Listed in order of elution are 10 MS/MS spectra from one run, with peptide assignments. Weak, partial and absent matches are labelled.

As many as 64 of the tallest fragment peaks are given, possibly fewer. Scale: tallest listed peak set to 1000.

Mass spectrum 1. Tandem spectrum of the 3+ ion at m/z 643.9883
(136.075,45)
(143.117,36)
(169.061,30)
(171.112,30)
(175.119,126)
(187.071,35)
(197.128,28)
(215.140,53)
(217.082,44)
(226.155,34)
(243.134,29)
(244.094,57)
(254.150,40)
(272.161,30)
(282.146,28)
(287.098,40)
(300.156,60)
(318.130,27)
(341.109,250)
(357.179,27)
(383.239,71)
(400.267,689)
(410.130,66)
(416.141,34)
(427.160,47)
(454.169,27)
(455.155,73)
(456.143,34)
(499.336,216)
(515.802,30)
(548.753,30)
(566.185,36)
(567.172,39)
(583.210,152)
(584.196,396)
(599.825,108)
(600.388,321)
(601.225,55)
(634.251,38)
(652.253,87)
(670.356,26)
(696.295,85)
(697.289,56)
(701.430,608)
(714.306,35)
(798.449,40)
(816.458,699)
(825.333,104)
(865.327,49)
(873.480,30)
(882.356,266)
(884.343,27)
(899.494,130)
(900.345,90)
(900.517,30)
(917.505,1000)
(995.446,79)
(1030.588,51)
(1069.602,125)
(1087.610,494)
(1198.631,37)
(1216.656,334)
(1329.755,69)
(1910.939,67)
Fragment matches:
mz,ion
175.119,y(1) +R
400.267,y(3) +PK
499.336,y(4) +V
600.388,y(5) +T
701.430,y(6) +T
816.458,y(7) +D
917.505,y(8) +T
1030.588,y(9) +L
515.802,y(9)++
1087.610,y(10) +G
1216.656,y(11) +E
601.225,b(5)
714.306,b(6) +I
383.239,y(3)-NH3
798.449,y(7)-H2O
899.494,y(8)-H2O
1069.602,y(10)-H2O
599.825,y(11)-H2O++
169.061,b(2)-NH3
341.109,b(3)-NH3
454.169,b(4)-H2O
455.155,b(4)-NH3
583.210,b(5)-H2O
584.196,b(5)-NH3
696.295,b(6)-H2O
825.333,b(7)-H2O
882.356,b(8)-H2O
995.446,b(9)-H2O
143.117,int(GL-CO)
171.112,int(GL)
187.071,int(EG)
197.128,int(VP)
215.140,int(LT)
217.082,int(TD)
226.155,int(PK)
243.134,int(EI)
244.094,int(NE)
254.150,int(GLT-H2O)
272.161,int(GLT)
282.146,int(IEG-H2O)
287.098,int(D[Carbamidomethyl]N)
300.156,int(IEG)
318.130,int(TDT)
357.179,int(NEI)
416.141,int(D[Carbamidomethyl]NE)
Ranked matches:
#1 QGD[Carbamidomethyl]NEIEGLTDTTVPKR 0.70

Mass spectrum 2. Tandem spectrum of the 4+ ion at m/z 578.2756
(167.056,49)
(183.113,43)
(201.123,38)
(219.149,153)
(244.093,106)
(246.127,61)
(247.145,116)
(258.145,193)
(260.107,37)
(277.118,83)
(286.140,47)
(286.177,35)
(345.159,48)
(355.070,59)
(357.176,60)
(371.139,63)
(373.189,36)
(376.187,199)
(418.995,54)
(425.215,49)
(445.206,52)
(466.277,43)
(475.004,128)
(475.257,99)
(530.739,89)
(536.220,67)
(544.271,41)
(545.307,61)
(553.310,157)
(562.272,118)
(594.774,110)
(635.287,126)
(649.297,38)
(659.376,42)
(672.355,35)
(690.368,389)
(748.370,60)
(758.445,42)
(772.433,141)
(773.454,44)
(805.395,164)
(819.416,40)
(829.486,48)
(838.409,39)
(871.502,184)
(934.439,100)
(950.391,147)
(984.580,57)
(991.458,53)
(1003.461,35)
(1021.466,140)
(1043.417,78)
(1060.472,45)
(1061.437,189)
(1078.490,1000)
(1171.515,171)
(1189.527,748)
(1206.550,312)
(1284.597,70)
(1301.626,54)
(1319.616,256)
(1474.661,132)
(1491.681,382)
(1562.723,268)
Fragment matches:
mz,ion
466.277,y(3) +YRK
553.310,y(4) +S
690.368,y(5) +H
805.395,y(6) +D
934.439,y(7) +E
1021.466,y(8) +S
1078.490,y(9) +G
1206.550,y(10) +Q
1491.681,y(12) +D[Carbamidomethyl]L
1562.723,y(13) +A
838.409,y(14)++ +L
247.145,b(2) +VF
376.187,b(3) +E
475.257,b(4) +V
635.287,b(5) +C[Carbamidomethyl]
748.370,b(6) +L
819.416,b(7) +A
991.458,b(8) +D[Carbamidomethyl]
672.355,y(5)-H2O
1003.461,y(8)-H2O
1060.472,y(9)-H2O
530.739,y(9)-H2O++
1189.527,y(10)-NH3
594.774,y(10)-H2O++
1301.626,y(11)-H2O
1474.661,y(12)-NH3
219.149,a(2)
244.093,int(AD[Carbamidomethyl])
258.145,int(D[Carbamidomethyl]L-CO)
260.107,int(VC[Carbamidomethyl])
277.118,int(FE)
286.140,int(D[Carbamidomethyl]L)
345.159,int(C[Carbamidomethyl]LA)
357.176,int(LAD[Carbamidomethyl])
373.189,int(VC[Carbamidomethyl]L)
536.220,int(FEVC[Carbamidomethyl])
Ranked matches:
#1 VFEVC[Carbamidomethyl]LAD[Carbamidomethyl]LQGSEDHSYRK 0.90
PTMs: carbamidomethylation on C5 and carbamidomethylation on D8 | Calculated monoisotopic mass: 2309.0746 Da | Protein: Small ribosomal subunit protein eS1 (RPS1, P40910) | Species: Candida albicans

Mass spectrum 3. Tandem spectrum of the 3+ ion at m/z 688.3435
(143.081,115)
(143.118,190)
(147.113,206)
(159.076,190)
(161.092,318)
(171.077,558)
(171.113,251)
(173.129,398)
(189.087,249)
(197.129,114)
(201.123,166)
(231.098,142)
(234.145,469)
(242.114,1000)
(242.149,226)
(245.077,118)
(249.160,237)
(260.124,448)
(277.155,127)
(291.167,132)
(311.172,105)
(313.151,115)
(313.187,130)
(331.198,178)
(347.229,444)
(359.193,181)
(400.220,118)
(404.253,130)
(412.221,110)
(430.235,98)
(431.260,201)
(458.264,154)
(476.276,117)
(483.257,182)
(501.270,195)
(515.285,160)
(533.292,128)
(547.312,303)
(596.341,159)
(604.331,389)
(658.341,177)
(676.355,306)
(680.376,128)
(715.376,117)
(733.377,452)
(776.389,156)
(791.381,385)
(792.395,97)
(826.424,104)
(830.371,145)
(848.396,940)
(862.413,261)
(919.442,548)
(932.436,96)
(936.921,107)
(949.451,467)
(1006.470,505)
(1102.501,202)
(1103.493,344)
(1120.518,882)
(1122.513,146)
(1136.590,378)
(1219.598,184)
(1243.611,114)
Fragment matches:
mz,ion
147.113,y(1) +K
234.145,y(2) +S
347.229,y(3) +L
533.292,y(4) +E[Carbamidomethyl]
604.331,y(5) +A
733.377,y(6) +E
848.396,y(7) +D
919.442,y(8) +A
1006.470,y(9) +S
1120.518,y(10) +N
1219.598,y(11) +V
189.087,b(2) +TS
260.124,b(3) +A
359.193,b(4) +V
430.235,b(5) +A
501.270,b(6) +A
515.285,y(4)-H2O
715.376,y(6)-H2O
1102.501,y(10)-H2O
1103.493,y(10)-NH3
171.077,b(2)-H2O
242.114,b(3)-H2O
412.221,b(5)-H2O
483.257,b(6)-H2O
596.341,b(7)-H2O
826.424,b(9)-H2O
161.092,a(2)
331.198,a(4)
143.081,int(AA)
143.118,int(AV-CO)
159.076,int(SA)
171.113,int(AV)
173.129,int(LS-CO)
201.123,int(LS)
231.098,int(TE)
242.149,int(AVA)
245.077,int(DE)
313.187,int(AVAA)
Ranked matches:
#1 TSAVAALTEVNSADEAE[Carbamidomethyl]LSK 0.45
#2 TSAVAALTEVNSAD[Carbamidomethyl]EAELSK 0.20
#3 TSAVAALTEVNSADE[Carbamidomethyl]AELSK 0.05
Too few site-determining ions to place the modification firmly.

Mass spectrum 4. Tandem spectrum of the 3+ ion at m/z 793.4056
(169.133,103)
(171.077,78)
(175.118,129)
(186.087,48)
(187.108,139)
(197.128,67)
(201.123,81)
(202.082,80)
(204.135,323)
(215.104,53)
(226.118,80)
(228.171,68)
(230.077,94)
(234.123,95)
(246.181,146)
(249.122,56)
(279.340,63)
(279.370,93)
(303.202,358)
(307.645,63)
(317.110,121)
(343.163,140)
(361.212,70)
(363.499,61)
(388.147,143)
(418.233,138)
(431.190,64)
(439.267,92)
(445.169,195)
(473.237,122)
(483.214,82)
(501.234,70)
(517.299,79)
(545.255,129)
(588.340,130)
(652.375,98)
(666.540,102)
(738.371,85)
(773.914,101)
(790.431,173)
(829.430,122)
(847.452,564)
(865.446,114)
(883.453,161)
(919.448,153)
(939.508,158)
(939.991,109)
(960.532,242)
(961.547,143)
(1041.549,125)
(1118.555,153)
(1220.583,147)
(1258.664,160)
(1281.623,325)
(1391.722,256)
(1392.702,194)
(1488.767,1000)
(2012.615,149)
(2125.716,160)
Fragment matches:
mz,ion
204.135,y(1) +K[Carbamidomethyl]
303.202,y(2) +V
418.233,y(3) +D
517.299,y(4) +V
588.340,y(5) +A
847.452,y(8) +STA
960.532,y(9) +L
939.508,y(16)++
388.147,b(4)
501.234,b(5) +L
1118.555,b(10)
1281.623,b(11) +Y
187.108,y(1)-NH3
829.430,y(8)-H2O
483.214,b(5)-H2O
473.237,a(5)
317.110,int(SND)
343.163,int(NDL)
Ranked matches:
#1 ASNDLINKDFYHLSTAAVDVK[Carbamidomethyl] 0.60
#2 ASNDLINKDFYHLSTAAVD[Carbamidomethyl]VK 0.15
Too few site-determining ions to place the modification firmly.

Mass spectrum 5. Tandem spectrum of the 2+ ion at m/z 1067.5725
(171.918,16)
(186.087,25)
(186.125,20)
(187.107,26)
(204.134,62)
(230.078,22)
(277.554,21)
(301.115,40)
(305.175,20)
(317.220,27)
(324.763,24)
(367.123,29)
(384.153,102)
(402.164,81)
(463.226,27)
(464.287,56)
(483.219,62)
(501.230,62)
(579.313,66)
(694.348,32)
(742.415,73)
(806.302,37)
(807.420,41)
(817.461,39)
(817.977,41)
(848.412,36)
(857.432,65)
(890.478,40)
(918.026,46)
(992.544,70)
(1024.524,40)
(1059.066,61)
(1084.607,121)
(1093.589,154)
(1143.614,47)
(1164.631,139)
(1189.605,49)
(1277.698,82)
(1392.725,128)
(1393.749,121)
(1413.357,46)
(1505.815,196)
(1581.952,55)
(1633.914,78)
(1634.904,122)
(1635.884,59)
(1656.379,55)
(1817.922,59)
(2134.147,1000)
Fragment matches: no ion series assigned
Ranked matches: unassigned

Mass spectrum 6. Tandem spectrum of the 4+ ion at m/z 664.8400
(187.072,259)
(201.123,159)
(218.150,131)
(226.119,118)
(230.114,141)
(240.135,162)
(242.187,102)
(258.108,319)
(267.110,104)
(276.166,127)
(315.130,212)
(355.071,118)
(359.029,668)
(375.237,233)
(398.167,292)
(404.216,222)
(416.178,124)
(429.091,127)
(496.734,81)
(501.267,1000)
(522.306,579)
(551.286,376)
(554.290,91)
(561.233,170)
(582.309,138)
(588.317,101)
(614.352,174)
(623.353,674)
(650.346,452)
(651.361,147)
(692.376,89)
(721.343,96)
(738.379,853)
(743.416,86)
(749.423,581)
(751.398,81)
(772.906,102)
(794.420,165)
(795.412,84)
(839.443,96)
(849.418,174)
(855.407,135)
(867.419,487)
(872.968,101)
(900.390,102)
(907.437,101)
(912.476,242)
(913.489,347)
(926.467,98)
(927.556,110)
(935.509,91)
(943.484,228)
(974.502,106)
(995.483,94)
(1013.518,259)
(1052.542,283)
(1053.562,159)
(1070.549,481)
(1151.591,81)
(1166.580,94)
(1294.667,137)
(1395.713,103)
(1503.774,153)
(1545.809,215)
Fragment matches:
mz,ion
276.166,y(2) +TR
375.237,y(3) +V
522.306,y(4) +F
623.353,y(5) +T
738.379,y(6) +N[Deamidated]
867.419,y(7) +E
1166.580,y(10) +DAL
1294.667,y(11) +K
772.906,y(13)++ +HI
900.390,b(8)
721.343,y(6)-NH3
849.418,y(7)-H2O
240.135,b(2)-H2O
Ranked matches:
#1 EKHEGGFDLVHIKDALEN[Deamidated]TFVTR 0.90
PTMs: deamidation on N18 | Calculated monoisotopic mass: 2655.3293 Da

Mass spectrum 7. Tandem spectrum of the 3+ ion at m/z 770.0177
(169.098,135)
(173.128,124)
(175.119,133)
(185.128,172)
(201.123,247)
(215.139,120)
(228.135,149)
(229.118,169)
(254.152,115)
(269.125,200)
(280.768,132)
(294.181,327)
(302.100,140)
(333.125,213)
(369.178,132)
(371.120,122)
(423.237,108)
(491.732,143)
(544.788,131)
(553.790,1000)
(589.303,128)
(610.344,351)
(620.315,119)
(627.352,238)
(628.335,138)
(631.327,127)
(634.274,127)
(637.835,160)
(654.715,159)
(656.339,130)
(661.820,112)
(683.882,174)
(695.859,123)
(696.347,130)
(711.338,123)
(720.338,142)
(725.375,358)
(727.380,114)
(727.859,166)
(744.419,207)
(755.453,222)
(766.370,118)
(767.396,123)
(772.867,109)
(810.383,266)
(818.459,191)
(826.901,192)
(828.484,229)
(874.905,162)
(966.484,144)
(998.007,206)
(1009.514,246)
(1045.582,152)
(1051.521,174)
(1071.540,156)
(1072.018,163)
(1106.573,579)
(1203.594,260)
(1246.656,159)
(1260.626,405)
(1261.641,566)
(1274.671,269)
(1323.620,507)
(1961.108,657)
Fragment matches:
mz,ion
294.181,y(2) +FK
627.352,y(5) +GYI
755.453,y(6) +K
544.788,y(8)++ +E[Carbamidomethyl]F
1203.594,y(9) +D
1260.626,y(10) +G
333.125,b(3) +M[Oxidation]GQ
1071.540,y(8)-NH3
772.867,y(13)-NH3++
1072.018,y(19)-H2O++
269.125,b(3)-CH4SO
1261.641,y(10) isotope
Ranked matches:
#1 M[Oxidation]GQEVEGDSVGDE[Carbamidomethyl]FKGYIFK 0.25
#2 M[Oxidation]GQEVEGDSVGD[Carbamidomethyl]EFKGYIFK 0.10
Too few site-determining ions to place the modification firmly.

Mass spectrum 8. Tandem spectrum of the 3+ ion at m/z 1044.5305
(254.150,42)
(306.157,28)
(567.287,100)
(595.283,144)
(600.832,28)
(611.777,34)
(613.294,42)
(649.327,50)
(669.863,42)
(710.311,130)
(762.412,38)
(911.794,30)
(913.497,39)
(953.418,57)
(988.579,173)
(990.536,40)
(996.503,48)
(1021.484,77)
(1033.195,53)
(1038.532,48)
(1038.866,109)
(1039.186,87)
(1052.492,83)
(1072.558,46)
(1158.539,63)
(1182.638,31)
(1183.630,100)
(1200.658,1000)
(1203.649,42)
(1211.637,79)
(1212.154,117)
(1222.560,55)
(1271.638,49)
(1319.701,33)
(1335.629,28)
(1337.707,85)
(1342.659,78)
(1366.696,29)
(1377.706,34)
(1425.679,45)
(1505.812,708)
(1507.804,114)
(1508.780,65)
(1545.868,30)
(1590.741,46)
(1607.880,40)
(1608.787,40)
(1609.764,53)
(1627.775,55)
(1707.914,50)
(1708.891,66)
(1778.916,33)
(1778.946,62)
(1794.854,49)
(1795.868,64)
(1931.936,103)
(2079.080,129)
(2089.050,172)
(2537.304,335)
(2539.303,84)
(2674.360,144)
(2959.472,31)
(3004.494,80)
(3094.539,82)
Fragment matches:
mz,ion
649.327,y(6)
762.412,y(7) +L
988.579,y(9) +LL
1200.658,y(11) +PD
600.832,y(11)++
1337.707,y(12) +H
1505.812,y(14) +PA
1707.914,y(16) +TT
1778.946,y(17) +A
1211.637,y(23)++
2537.304,y(24) +N[Deamidated]
2674.360,y(25) +H
595.283,b(6)
710.311,b(7) +N[Deamidated]
953.418,b(9) +GW
1052.492,b(10) +V
1794.854,b(18)
1931.936,b(19) +H
1182.638,y(11)-H2O
1183.630,y(11)-NH3
1319.701,y(12)-H2O
254.150,b(3)-H2O
1222.560,b(12)-H2O
611.777,b(12)-H2O++
1335.629,b(13)-H2O
1608.787,b(16)-H2O
1609.764,b(16)-NH3
567.287,a(6)
1038.532,precursor-H2O+++
1038.866,precursor-NH3+++
306.157,int(PAH)
1795.868,b(18) isotope
Ranked matches:
#1 GTLEGHN[Deamidated]GWVTSLATTPAHPDLLLSGSRDK 0.90
PTMs: deamidation on N7 | Calculated monoisotopic mass: 3130.5683 Da | Protein: Small ribosomal subunit protein RACK1 (ASC1, P83774) | Species: Candida albicans

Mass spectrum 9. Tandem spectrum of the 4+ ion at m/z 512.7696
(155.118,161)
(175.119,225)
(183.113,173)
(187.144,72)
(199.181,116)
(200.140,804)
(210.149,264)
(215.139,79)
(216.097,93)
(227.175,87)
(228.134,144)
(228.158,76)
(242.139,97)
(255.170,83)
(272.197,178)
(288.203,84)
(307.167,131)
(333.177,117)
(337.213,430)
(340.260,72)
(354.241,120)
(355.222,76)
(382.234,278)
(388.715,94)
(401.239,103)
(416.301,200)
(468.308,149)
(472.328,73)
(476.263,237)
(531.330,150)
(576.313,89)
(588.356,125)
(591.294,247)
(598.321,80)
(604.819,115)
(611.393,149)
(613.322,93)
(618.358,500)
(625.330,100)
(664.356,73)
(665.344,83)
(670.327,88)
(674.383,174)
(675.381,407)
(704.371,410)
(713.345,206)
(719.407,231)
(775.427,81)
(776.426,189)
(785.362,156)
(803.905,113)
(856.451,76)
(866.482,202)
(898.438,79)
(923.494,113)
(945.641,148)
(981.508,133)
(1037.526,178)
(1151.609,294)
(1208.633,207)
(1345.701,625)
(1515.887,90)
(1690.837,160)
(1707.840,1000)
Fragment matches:
mz,ion
175.119,y(1) +R
288.203,y(2) +L
416.301,y(3) +K
588.356,y(4) +D[Carbamidomethyl]
675.381,y(5) +S
776.426,y(6) +T
388.715,y(6)++
923.494,y(7) +F
1151.609,y(9) +LD
576.313,y(9)++
1208.633,y(10) +G
604.819,y(10)++
1345.701,y(11) +H
803.905,y(13)++ +NF
1707.840,y(14) +T
228.134,b(2) +NL
625.330,b(16)+++
1690.837,y(14)-NH3
200.140,a(2)
187.144,int(LT-CO)
199.181,int(LL-CO)
215.139,int(LT)
216.097,int(TN)
227.175,int(LL)
Ranked matches:
#1 NLLTNFHGLDFTSD[Carbamidomethyl]KLR 0.35
#2 NLLTNFHGLD[Carbamidomethyl]FTSDKLR 0.15
#3 NLLTNFH[Carbamidomethyl]GLDFTSDKLR 0.10
Too few site-determining ions to place the modification firmly.

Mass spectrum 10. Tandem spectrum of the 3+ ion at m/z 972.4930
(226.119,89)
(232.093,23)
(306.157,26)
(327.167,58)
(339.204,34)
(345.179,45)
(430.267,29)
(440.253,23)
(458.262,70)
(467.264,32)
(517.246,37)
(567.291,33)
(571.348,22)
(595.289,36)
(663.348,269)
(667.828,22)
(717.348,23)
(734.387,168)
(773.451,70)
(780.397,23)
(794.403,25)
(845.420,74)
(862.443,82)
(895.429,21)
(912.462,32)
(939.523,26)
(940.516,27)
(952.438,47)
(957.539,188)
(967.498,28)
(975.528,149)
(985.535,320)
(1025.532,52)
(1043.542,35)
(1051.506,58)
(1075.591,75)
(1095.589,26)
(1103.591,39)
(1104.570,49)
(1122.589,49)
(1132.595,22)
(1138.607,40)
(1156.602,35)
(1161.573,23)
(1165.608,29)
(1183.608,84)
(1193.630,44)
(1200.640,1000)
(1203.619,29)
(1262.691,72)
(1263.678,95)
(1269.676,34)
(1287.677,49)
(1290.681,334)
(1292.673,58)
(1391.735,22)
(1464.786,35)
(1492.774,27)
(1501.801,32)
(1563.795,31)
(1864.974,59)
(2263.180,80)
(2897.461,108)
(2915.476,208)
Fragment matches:
mz,ion
773.451,y(7)
985.535,y(9) +PD
1122.589,y(10) +H
1193.630,y(11) +A
1290.681,y(12) +P
1391.735,y(13) +T
1492.774,y(14) +T
1563.795,y(15) +A
1864.974,y(18) +TSL
595.289,b(6)
952.438,b(9) +NGW
1051.506,b(10) +V
1104.570,y(10)-H2O
517.246,b(10)-H2O++
667.828,b(13)-H2O++
567.291,a(6)
2915.476,precursor
306.157,int(PAH)
Ranked matches:
#1 GTLEGHNGWVTSLATTPAHPDLLLS[Formyl]GSR 0.20
#2 GTLEGHNGWVTSLATTPAHPDLLLSGS[Formyl]R 0.20
Too few site-determining ions to place the modification firmly.

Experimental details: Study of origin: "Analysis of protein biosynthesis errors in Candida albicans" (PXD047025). The sample originates from Candida albicans. The study develops mass spectrometry and bioinformatics pipelines to detect low-level amino acid misincorporation across the Candida albicans proteome. It compares a wild-type strain with an engineered strain that misincorporates leucine at high levels at CUG codons. Each lysate was split into 8 gel fractions, and the fractions were reinjected using exclusion lists. Sample conditions: strain: T0; genotype: wild type; material: cells; medium: YPD; time: exponential phase (OD 1.0-1.5). Cleaved with trypsin. Instrument used: Q Exactive.